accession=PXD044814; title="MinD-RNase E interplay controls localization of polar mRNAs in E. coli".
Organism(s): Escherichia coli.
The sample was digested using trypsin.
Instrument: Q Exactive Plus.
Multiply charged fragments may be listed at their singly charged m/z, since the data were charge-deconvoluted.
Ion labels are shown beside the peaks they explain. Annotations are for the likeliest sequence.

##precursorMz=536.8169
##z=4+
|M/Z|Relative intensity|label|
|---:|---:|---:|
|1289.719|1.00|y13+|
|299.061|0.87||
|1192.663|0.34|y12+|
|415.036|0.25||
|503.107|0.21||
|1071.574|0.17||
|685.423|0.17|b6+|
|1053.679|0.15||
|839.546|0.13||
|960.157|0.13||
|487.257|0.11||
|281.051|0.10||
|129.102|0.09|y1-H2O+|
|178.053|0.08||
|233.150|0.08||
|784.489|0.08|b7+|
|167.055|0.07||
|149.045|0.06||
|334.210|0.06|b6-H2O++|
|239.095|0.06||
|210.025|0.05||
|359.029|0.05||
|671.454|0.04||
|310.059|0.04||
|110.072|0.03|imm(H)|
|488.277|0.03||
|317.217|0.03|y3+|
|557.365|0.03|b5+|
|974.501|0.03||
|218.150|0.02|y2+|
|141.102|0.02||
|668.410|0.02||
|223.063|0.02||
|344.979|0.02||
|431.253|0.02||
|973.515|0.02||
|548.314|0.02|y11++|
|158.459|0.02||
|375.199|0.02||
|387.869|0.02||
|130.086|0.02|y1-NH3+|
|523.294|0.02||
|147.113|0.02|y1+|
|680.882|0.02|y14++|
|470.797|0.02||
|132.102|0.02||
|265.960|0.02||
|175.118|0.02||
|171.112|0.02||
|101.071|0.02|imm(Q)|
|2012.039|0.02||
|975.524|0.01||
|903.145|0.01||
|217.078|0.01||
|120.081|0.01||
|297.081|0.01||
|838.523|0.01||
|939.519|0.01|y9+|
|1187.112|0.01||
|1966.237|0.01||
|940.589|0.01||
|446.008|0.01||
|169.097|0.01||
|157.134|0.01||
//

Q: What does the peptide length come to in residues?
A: 21 residues long.

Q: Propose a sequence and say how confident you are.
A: {"KTLLTQVAPPGVTAHVVDVAK": "very high, 99%"}

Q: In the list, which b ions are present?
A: b5, b6 and b7.